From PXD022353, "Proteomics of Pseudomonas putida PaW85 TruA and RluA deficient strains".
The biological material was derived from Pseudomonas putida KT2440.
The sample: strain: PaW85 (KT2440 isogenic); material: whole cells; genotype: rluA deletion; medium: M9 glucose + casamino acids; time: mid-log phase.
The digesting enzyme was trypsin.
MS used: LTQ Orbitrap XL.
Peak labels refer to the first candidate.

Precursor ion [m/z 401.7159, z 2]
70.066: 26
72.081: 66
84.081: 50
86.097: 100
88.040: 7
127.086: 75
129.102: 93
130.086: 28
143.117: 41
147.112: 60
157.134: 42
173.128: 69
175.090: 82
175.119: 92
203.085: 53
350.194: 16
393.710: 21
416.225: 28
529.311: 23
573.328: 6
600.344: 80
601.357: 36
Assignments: {"immonium P": 70.066, "immonium L/I": 86.097, "a2+": 175.090, "y1+": 175.119, "b2+": 203.085, "y4+": 416.225, "y5+": 529.311, "y6+": 600.344}
Candidate sequences: {"AMALSPGR": 0.98}
Calculated mass: 801.4167 Da; Precursor error: +0.7 ppm; Organism: Pseudomonas putida; Measured neutral mass: 801.417 Da; Order not fixed by the main ion series: A1-M2, S5-G7